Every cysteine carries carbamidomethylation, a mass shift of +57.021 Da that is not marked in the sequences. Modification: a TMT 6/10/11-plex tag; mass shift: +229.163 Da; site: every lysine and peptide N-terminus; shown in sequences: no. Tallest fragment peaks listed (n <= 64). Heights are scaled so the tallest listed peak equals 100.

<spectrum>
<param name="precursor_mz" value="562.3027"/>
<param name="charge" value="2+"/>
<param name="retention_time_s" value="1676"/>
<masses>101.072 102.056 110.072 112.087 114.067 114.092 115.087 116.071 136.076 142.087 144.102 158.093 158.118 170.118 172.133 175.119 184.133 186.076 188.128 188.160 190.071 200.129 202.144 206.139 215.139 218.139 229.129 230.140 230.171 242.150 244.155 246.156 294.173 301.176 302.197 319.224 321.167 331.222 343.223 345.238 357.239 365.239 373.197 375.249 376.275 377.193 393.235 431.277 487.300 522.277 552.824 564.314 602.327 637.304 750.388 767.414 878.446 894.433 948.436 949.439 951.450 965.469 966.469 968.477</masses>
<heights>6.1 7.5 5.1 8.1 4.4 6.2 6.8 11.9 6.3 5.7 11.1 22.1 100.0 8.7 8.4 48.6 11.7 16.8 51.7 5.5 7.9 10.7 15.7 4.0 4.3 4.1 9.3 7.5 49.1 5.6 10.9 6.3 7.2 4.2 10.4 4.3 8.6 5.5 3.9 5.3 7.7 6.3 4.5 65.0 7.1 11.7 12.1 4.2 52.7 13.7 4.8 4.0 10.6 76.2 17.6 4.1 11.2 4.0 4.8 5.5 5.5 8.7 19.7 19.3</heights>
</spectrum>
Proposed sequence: YEDLQAR (confidence 0.95)
PTMs: only the fixed ones | Elemental formula: C46[13C]4H79N12[15N]O16 | Error: +3.2 ppm | Intensity explained: 41% | Cleavages seen: 6 of 6 | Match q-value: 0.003 | Protein match: Tripartite motif-containing 12C (Trim12c, D3Z3L3) | Order not fixed by the main ion series: none
Matched peaks: imm(Q) (101.072), imm(E) (102.056), imm(R-NH3) (112.087), imm(Y) (136.076), y1-NH3+ (158.093), y1+ (175.119), y2-NH3+ (229.129), tag ion (230.171), y4++ (244.155), y2+ (246.156), a1+ (365.239), b1+ (393.235), y4+ (487.300), b2+ (522.277), y5+ (602.327), b3+ (637.304), b4+ (750.388), b5+ (878.446)

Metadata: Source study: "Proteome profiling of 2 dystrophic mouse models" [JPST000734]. Sample species: Mus musculus. Experimental condition: strain: C57BL/6 background; material: tibialis anterior muscle; health: mixed: healthy and Duchenne muscular dystrophy models; time: 16 weeks of age; multiplexed genotypes: wild type, mdx, mdx52 (3 mice each); fraction: IEF fraction 34. The proteins underwent trypsin digestion. Tandem mass spectra were obtained on Q Exactive by means of HCD fragmentation.